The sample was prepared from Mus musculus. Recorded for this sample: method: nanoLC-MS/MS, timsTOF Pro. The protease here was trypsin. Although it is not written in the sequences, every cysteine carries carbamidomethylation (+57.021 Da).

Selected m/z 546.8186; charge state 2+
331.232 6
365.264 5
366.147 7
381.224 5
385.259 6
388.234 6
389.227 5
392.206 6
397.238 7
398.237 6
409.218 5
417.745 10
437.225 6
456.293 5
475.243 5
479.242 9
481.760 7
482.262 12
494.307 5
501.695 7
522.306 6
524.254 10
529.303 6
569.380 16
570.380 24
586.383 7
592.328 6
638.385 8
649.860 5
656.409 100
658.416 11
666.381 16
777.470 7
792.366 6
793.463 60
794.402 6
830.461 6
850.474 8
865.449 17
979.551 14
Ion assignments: 385.259 [y3+], 456.293 [y4+], 569.380 [y5+], 656.409 [y6+], 793.463 [y7+], 397.238 [y7++], 979.551 [y8+], 437.225 [b3+], 524.254 [b4+], 388.234 [y7-H2O++], 481.760 [y8-NH3++], 409.218 [int HSLA]
Best hit: IWHSLALPR
Confidence in the match: confident, 99%
PTMs: none; Calculated monoisotopic mass: 1091.6240 Da; Precursor mass error: -1.2 ppm; Share of listed intensity explained: 51%; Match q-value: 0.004; Source protein: BBSome complex member BBS5 (Bbs5, Q9CZQ9); Residues: 58-66; Protein's organism: Mus musculus; Precursor neutral mass: 1091.623 Da; Residues whose order the peaks leave open: L7-R9